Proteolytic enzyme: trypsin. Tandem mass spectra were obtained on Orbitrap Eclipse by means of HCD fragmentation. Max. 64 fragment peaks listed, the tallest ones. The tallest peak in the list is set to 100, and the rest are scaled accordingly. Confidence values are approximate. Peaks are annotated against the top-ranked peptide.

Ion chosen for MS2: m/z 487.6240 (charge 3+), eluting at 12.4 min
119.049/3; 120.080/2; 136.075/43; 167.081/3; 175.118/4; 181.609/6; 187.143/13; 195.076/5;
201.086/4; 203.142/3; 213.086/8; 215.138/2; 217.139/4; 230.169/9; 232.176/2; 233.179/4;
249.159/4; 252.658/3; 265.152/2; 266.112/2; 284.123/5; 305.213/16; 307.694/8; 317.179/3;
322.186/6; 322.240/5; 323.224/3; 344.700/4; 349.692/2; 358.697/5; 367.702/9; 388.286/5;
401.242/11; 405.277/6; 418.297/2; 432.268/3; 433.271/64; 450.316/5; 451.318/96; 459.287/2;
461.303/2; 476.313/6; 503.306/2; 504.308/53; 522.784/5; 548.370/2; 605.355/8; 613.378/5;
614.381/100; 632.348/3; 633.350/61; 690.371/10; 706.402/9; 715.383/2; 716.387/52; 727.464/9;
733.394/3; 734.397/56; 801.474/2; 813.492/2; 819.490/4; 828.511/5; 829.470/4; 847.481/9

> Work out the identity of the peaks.
136.075 is Y immonium; 187.143 is int TL-CO; 201.086 is int AE; 215.138 is int TL; 305.213 is tag ion; 307.694 is y2++; 405.277 is a1+; 433.271 is b1+; 451.318 is y1+; 476.313 is a2+; 504.308 is b2+; 605.355 is a3+; 614.381 is y2+; 633.350 is b3+; 706.402 is a4+; 716.387 is b4-H2O+; 727.464 is y3+; 734.397 is b4+; 819.490 is a5+; 828.511 is y4+; 829.470 is b5-H2O+; 847.481 is b5+

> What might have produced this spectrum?
(+304.21)-QAETLYK(+304.21)
Chance of being right: 99%

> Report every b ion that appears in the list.
b1, b2, b3, b4 and b5.

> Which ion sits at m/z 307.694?
It is y2++ at m/z 307.694: the last 2 residues (YK), charge 2+.

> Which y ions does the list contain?
y1, y2, y3 and y4.

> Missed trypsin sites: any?
None were missed.